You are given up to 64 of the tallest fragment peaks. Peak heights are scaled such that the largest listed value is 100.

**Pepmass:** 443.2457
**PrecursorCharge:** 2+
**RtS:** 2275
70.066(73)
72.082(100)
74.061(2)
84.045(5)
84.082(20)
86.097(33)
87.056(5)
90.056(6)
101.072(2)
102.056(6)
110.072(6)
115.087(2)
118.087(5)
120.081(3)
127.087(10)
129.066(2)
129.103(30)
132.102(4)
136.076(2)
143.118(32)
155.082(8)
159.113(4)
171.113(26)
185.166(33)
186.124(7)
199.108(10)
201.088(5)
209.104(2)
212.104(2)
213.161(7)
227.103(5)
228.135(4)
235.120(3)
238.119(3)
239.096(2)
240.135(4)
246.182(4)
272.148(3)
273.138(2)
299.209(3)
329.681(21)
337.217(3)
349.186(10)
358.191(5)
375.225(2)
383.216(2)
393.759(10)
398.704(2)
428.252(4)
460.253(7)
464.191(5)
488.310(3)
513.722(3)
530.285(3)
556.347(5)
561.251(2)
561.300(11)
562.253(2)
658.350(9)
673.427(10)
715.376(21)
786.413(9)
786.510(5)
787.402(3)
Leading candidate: VAGPTGRDL
Probability correct: 99%
Mods: none; Elemental formula: C37H64N12O13; Monoisotopic mass: 884.4716 Da; Error: +5.9 ppm; Bond coverage: 6 of 8; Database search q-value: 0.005; Source protein: SNARE-associated protein Snapin (SNAPIN, O95295); Position in protein: 16-24; Taxon: Homo sapiens; Observed mass: 884.477 Da
Ions assigned: 70.066: immonium P, 72.082: immonium V, 74.061: immonium T, 86.097: immonium L/I, 101.072: int(AG-CO), 127.087: int(GP-CO), 129.066: int(AG), 132.102: y1, 143.118: a2, 155.082: int(GP), 171.113: b2, 199.108: int(PT), 228.135: b3, 272.148: y5-H2O²⁺, 329.681: y6²⁺, 349.186: y7-H2O²⁺, 358.191: y7²⁺, 460.253: y4, 561.300: y5, 658.350: y6, 715.376: y7, 786.413: y8

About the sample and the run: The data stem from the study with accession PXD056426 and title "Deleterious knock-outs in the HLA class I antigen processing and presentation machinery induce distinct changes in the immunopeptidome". Sample: Homo sapiens. Sample conditions: strain: HAP1; material: cultured cells; extract: HLA class I immunopeptides (W6/32 immunoprecipitation). The experiment did not involve protease digestion of the sample. Fragmentation by HCD; spectra measured on Q Exactive HF.